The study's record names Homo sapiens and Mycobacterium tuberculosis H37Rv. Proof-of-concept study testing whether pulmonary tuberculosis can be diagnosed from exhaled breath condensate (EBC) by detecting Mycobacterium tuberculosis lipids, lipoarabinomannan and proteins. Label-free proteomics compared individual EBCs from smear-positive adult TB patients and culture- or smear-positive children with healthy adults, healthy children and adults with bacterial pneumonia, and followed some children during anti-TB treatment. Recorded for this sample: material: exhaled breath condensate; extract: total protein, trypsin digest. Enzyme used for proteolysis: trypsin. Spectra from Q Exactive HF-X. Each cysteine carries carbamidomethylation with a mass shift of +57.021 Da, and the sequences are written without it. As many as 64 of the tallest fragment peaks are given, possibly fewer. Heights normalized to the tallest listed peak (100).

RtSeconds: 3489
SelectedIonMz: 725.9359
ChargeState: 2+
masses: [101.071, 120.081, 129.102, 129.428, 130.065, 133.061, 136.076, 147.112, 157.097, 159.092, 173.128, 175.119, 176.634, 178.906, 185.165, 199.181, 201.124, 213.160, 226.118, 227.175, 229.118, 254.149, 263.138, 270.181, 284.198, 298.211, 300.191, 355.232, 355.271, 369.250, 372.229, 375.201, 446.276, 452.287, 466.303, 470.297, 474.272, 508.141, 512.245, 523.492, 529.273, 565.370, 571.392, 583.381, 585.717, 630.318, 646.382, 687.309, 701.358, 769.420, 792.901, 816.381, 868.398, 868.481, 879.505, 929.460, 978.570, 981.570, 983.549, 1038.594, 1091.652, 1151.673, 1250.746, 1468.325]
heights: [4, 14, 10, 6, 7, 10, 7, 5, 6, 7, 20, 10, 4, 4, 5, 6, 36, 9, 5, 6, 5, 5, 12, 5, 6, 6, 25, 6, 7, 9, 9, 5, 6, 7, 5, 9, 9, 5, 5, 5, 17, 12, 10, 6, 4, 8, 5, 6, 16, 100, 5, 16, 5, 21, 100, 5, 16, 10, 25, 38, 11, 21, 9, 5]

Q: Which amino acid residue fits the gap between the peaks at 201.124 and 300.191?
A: The spacing of 99.067 matches valine (V), whose residue mass is 99.068.

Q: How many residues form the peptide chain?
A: It has 14 residues.

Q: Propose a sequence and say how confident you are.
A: TVVLGLVPVTAPER - confident, 99%

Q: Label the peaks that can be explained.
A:
769.42	y7+
1038.59	y10+
201.12	b2+
300.19	b3+
1151.67	y11+
868.48	y8+
173.13	a2+
565.37	b6-H2O+
175.12	y1+
981.57	y9+
369.25	int. VVLG
470.30	b5+
213.16	int. VL
1250.75	y12+
452.29	b5-H2O+
284.20	int. LGL
583.38	b6+
185.17	int. VL-CO
270.18	int. VLG
Probable co-eluting peptide: GVGFLVPAPGATPIR/2 at m/z 726.42, with b2+ 157.10, b5+ 474.27, y9+ 879.51, y10+ 978.57, y11+ 1091.65